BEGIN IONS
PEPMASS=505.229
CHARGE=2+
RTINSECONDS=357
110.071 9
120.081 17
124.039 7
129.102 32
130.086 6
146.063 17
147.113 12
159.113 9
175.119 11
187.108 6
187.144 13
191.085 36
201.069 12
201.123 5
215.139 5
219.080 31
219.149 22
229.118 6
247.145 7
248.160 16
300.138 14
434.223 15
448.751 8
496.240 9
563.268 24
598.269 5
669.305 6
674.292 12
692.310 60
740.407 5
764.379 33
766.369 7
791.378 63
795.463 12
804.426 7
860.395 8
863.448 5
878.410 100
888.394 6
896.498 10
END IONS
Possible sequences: {"MSVEEGETK": "high"}
Modifications: none | Molecular formula: C40H68N10O18S | Matched intensity: 66% | Bond coverage: 7 of 8 | Order not fixed by the main ion series: G6-E7
Peak identities: y1 147.11; y2 248.16; y4 434.22; y5 563.27; y6 692.31; y7 791.38; y8 878.41; b2 219.08; y1-H2O 129.10; y1-NH3 130.09; y8-H2O 860.40; b2-H2O 201.07; b3-H2O 300.14; a2 191.09; int(SV-CO) 159.11; int(SV) 187.11; int(VE-CO) 201.12; int(VE) 229.12

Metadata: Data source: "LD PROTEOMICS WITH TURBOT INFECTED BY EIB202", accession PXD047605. organism=Scophthalmus maximus. Sample conditions: material: liver lipid droplets; time: 48 hours post-injection; treatment: PBS injection (control). Proteins were cut into peptides with trypsin. Instrument: Q Exactive HF (fragmentation by HCD).